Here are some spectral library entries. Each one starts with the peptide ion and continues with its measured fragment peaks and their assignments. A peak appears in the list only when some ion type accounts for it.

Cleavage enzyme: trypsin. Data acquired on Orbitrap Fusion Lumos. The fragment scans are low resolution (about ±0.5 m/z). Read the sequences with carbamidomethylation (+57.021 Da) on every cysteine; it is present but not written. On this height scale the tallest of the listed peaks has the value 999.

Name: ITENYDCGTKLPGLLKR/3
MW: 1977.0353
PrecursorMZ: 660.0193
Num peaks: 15
175.14 307 y1
187.15 585 a2
197.02 354 b2-H2O
215.12 264 b2
398.07 214 y3-H2O
416.13 253 y3
529.28 574 y4
622.62 258 y16 3+
679.74 299 y12 2+
683.37 999 y6
761.30 502 y13 2+
818.29 287 y14 2+
882.92 881 y15 2+
924.51 272 y8
933.44 944 y16 2+
Confidence in the match: confident

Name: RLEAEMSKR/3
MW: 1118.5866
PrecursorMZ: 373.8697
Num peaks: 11
104.10 176 imm. M
129.14 208 a1
175.12 203 y1
270.28 180 b2
303.25 73 y2
371.38 104 a3
390.38 402 y3
399.28 999 b3
470.22 418 b4
521.34 241 y4
599.28 366 b5
Confidence in the match: confident

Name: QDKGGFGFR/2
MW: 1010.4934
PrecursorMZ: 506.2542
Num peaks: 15
120.08 140 imm. F
175.12 93 y1
226.17 231 b2-H2O
244.10 51 b2
305.28 42 y2-NH3
379.21 140 y3
384.66 141 y7 2+
442.18 108 y8 2+
497.45 939 prec-H2O 2+
526.31 73 y4
583.22 242 y5
640.29 999 y6
768.36 394 y7
865.34 49 y8-H2O
883.48 114 y8
Confidence in the match: confident

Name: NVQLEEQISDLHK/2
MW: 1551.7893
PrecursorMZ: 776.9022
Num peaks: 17
110.04 188 imm. H
130.12 139 y1-NH3
186.12 999 a2
197.11 148 b2-NH3
214.22 565 b2
266.08 319 y2-H2O
284.12 287 y2
324.12 109 b3-H2O
325.13 185 b3-NH3
342.12 518 b3
397.18 195 y3
455.29 148 b4
512.28 165 y4
581.28 148 y5-H2O
599.33 462 y5
712.32 293 y6
969.54 157 y8
Confidence in the match: confident